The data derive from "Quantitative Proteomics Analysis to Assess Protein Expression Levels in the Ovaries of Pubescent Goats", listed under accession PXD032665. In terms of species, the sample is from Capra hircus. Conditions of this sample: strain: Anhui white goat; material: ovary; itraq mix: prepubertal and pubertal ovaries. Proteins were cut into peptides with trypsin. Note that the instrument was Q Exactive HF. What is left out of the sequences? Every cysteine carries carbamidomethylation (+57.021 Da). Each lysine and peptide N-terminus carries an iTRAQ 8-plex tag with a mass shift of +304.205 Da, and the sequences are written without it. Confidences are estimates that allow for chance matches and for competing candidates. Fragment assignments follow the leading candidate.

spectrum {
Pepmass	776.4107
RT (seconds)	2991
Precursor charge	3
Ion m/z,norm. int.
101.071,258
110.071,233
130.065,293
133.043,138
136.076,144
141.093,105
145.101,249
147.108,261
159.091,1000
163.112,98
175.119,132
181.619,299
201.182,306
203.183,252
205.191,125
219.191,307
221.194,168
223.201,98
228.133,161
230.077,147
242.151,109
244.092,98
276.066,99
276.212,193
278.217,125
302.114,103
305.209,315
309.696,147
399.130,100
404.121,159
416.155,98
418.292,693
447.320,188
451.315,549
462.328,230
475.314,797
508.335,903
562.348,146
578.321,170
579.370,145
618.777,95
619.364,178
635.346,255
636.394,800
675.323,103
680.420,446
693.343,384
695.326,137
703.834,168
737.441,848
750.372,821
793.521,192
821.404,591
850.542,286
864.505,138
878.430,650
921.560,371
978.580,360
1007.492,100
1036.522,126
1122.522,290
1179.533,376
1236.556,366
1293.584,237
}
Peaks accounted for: no ion series assigned
First choice: no confident match
Measured neutral mass: 2326.210 Da